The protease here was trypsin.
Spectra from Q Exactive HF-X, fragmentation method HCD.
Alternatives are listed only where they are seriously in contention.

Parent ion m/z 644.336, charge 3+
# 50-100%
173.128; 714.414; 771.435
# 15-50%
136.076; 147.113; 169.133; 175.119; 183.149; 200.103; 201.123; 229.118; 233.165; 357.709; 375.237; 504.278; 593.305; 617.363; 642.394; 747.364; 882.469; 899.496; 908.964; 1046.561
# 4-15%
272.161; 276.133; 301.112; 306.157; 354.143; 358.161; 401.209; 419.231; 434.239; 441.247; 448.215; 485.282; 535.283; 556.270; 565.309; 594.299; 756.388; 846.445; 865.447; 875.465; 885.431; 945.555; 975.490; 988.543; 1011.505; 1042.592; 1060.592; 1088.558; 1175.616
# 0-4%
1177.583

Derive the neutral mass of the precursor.
Mass (neutral) 1929.986 Da, computed as (m/z − 1.00728) × 3.

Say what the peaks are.
* 175.119 = y1 +R
* 375.237 = y3 +IS
* 504.278 = y4 +E
* 617.363 = y5 +L
* 714.414 = y6 +P
* 357.709 = y6^2+
* 771.435 = y7 +G
* 899.496 = y8 +Q
* 1046.561 = y9 +F
* 1175.616 = y10 +E
* 201.123 = b2 +SL
* 272.161 = b3 +A
* 401.209 = b4 +E
* 756.388 = b7 +QNL
* 885.431 = b8 +E
* 882.469 = y8-NH3
* 441.247 = y8-H2O^2+
* 173.128 = a2
* 276.133 = internal FQ

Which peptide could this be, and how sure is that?
SLAEQNLEFQGPLEISR
Assignment confidence: 99%
Other possibilities: none in contention

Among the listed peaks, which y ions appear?
y1, y3, y4, y5, y6, y7, y8, y9 and y10.

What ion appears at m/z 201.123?
Assignment for m/z 201.123: b2, i.e. the first 2 residues (SL), charge 1+.

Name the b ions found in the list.
b2, b3, b4, b7 and b8.

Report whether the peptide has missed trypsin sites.
None were missed.